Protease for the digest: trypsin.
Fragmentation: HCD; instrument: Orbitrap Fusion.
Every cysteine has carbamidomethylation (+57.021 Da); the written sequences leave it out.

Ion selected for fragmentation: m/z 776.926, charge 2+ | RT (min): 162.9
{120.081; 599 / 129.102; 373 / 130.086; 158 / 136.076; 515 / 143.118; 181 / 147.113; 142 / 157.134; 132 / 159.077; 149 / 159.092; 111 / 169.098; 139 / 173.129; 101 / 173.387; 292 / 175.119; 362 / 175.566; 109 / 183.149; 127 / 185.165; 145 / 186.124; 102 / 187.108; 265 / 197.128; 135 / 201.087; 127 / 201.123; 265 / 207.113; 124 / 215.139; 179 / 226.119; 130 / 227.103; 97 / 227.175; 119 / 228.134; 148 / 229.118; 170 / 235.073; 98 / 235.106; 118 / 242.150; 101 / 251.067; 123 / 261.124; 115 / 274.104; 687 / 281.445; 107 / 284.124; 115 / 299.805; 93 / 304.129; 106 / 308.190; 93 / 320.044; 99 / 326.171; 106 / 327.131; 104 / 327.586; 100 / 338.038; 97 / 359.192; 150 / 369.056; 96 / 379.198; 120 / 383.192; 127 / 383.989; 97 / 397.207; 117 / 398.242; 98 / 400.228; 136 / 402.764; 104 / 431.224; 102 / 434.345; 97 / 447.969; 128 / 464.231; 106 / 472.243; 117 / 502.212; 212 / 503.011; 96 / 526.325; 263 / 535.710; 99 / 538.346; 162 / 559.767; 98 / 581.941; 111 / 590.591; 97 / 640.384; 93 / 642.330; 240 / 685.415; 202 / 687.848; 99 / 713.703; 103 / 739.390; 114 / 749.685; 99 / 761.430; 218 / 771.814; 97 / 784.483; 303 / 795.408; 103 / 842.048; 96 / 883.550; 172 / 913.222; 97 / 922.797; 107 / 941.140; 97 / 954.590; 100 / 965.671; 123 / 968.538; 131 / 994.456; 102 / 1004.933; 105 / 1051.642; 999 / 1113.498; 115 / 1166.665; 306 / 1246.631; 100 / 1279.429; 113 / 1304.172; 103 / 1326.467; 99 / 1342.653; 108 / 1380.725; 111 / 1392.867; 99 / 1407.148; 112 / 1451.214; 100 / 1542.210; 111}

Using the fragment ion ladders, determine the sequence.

Precursor m/z 776.926 at 2+ works out to 1551.837 Da neutral mass.

y series from the C-terminal end, starting value H2O + H+ (19.018):
y1 175.119: +156.101 = R
y 538.346: +363.227 = a gap, not read here
y 685.415: +147.069 = F
y 784.483: +99.068 = V
y 883.550: +99.067 = V
y 954.590: +71.040 = A
y 1051.642: +97.052 = P
y 1166.665: +115.023 = D
From: last y ion; to: whole peptide (MH+); difference: 386.18 = a gap, not read here

b series, read from the N-terminus, beginning at a proton (1.007):
b2 159.077: +158.070 = possibly A + S, or G + T
b3 274.104: +115.027 = D
b5 502.212: +228.108 = possibly D + L/I, or E + V, or M + P

Across the two ladders, b 274.104 to the complement of y 1166.665: 113.08 = L/I

From these steps alone: [158.070]DLDPAVVF[363.227]R. L stands for leucine or isoleucine, which have the same mass.

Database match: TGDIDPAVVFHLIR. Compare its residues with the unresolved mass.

158.070 Da is TG, whose residues add up to 158.069.
363.227 Da is HLI, whose residues add up to 363.227.
Peptide mass: 1551.841 Da (calculated).

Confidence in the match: 0.99
Marked peaks: 1051.642 y9 | 274.104 b3 | 120.081 F immonium | 175.119 y1 | 1166.665 y10 | 784.483 y6 | 526.325 y9++ | 502.212 b5 | 685.415 y5 | 883.550 y7 | 538.346 y4 | 159.077 b2 | 383.192 int DPAV | 397.207 int IDPA | 284.124 int DPA | 326.171 int IDP | 954.590 y8 | 640.384 y11++